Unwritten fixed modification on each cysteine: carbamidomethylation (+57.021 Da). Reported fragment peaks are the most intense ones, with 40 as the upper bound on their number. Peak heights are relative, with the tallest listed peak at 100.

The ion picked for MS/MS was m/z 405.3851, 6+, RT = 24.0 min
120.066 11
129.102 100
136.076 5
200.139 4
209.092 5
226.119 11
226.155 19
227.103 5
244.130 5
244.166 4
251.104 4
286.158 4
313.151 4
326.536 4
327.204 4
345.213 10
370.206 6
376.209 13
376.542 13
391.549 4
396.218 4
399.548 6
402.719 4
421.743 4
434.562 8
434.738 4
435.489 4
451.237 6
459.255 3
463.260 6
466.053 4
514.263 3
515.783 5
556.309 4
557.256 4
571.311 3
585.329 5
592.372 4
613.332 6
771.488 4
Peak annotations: 120.066 = y1 +T, 345.213 = y3 +PK, 571.311 = y5 +PE, 286.158 = y5++, 451.237 = y8++ +SDK, 376.209 = y10+++ +PK, 244.130 = b2 +DK, 391.549 = b10+++, 434.562 = b11+++ +E, 327.204 = y3-H2O, 226.119 = b2-H2O, 227.103 = b2-NH3, 313.151 = b3-H2O, 459.255 = internal-KSDK, 514.263 = internal-ERVE, 556.309 = internal-PKSDK, 376.542 = y10+++ iso1
Best match: DKSETKVERVEPKSDKPEPKT
Certainty: 90%
Elemental formula: C103H175N29O38
Calculated monoisotopic mass: 2426.2653 Da
Precursor mass error: +0.7 ppm
Bond coverage: 7 of 20
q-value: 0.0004
Protein match: Uncharacterized protein LOC113496134 (LOC113496134, A0A7E5VRY9)
Organism: Trichoplusia ni
Precursor neutral mass: 2426.267 Da
Order not shown by the fragments: D1-K2, S3-V10, P12-K13, S14-K16, P17-E18, P19-K20

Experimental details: Organism of origin: Trichoplusia ni. The sample: strain: High Five cells; material: purified recombinant human UBR4/KCMF1/CALM1 complex with copurified insect proteins; extract: HisTrap affinity and size-exclusion purification. Digestion protease: Asp-N. Tandem mass spectra were obtained on Orbitrap Exploris 480 by means of HCD fragmentation.